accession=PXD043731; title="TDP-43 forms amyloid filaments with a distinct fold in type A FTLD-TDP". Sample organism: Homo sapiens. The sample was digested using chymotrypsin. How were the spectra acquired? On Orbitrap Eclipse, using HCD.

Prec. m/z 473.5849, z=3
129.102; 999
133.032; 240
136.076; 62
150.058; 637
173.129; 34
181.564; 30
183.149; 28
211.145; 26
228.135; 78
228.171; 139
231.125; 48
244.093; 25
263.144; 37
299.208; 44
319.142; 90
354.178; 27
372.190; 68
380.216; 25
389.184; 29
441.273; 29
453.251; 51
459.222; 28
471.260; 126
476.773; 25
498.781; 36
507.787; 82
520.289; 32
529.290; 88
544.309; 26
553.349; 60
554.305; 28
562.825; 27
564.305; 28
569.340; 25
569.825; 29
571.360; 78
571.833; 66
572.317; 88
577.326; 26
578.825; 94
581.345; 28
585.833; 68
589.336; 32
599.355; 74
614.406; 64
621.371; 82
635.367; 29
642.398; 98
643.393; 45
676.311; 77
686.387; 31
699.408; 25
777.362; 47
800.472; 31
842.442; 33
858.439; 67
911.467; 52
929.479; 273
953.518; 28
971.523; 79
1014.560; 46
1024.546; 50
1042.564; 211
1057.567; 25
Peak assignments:
- 319.14: y2+
- 676.31: y6+
- 777.36: y7+
- 389.18: y7++
- 571.36: b5+
- 642.40: b6+
- 800.47: b8+
- 553.35: b5-H2O+
- 614.41: a6+
- 136.08: imm. Y
Assignment: LRISTATGDGKHY
Match probability: 90%
Elemental formula: C61H99N19O20; Mass error: +1.1 ppm; Share of listed intensity explained: 12%; Bond coverage: 5 of 12; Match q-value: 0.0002; Precursor neutral mass: 1417.733 Da; Residues the ladder does not order: L1-T5, D9-K11, H12-Y13